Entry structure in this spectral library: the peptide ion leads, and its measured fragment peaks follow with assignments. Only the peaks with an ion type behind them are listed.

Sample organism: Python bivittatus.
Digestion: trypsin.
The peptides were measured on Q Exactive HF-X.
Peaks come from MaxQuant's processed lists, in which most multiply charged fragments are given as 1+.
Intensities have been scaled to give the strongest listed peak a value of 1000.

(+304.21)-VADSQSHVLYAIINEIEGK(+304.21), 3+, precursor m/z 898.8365
110.0717 351 "immonium H",
136.0758 59 "immonium Y",
228.1343 38 "int(IN)",
244.0934 21 "int(NE)",
305.2145 85 "tag ion",
324.1671 23 "int(SHV)",
348.1913 25 "int(LYA)",
357.1768 24 "int(INE)",
404.2838 54 "b1",
451.3196 290 "y1",
475.3219 23 "b2",
508.3415 313 "y2",
555.7934 23 "b8-H2O^2",
562.3522 21 "a3",
590.3460 83 "b3",
619.3733 33 "y3-H2O",
637.3840 284 "y3",
693.8678 22 "b10-H2O^2",
750.4667 204 "y4",
805.4368 105 "b5",
861.5001 84 "y5-H2O",
874.4584 81 "b6-H2O",
879.5079 103 "y5",
892.4686 213 "b6",
993.5527 278 "y6",
1001.5330 331 "a7",
1011.5175 229 "b7-H2O",
1029.5280 848 "b7",
1088.6349 26 "y7-H2O",
1100.6021 111 "a8",
1106.6404 254 "y7",
1128.5966 1000 "b8",
1213.6860 61 "a9",
1219.7180 75 "y8",
1241.6797 877 "b9",
1290.7537 110 "y9",
1376.7502 132 "a10",
1404.7423 524 "b10",
1453.8196 60 "y10",
1475.7793 853 "b11",
1566.9026 55 "y11",
1588.8622 195 "b12"
P(correct): 99%

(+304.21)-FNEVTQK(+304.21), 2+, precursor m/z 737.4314
120.0811 18 "immonium F",
305.2143 224 "tag ion",
343.1611 13 "int(NEV)",
424.2879 92 "a1",
451.3196 256 "y1",
452.2828 150 "b1",
538.3310 14 "a2",
562.3540 24 "y2-NH3",
566.3260 86 "b2",
579.3783 105 "y2",
667.3729 60 "a3",
680.4265 277 "y3",
695.3688 320 "b3",
766.4420 73 "a4",
779.4951 106 "y4",
794.4368 265 "b4",
877.4708 25 "b5-H2O",
890.5283 13 "y5-H2O",
895.4848 129 "b5",
908.5402 29 "y5",
995.5446 14 "a6",
1005.5357 44 "b6-H2O",
1022.5804 76 "y6",
1023.5358 69 "b6",
1024.5520 25 "b6 isotope",
1473.8567 1000 "precursor"
P(correct): 99%

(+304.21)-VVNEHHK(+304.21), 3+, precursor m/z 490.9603
110.0717 1000 "immonium H",
214.1185 14 "int(VN)",
247.1305 13 "int(HH-CO)",
249.0981 11 "int(EH-H2O)",
267.1089 25 "int(EH)",
275.1249 67 "int(HH)",
305.2143 166 "tag ion",
363.2222 87 "y3^2",
376.2880 63 "a1",
404.2829 173 "b1",
451.3198 486 "y1",
484.7657 30 "y5^2",
503.3510 131 "b2",
510.7805 26 "b6^2",
525.2950 12 "y6-H2O^2",
570.3688 20 "y2-H2O",
588.3787 698 "y2",
617.3943 218 "b3",
718.4424 137 "a4",
725.4379 48 "y3",
746.4368 466 "b4",
855.5010 82 "a5",
883.4963 233 "b5",
968.5208 20 "y5",
1020.5526 14 "b6",
1067.5917 56 "y6",
1470.8656 166 "precursor"
P(correct): 99%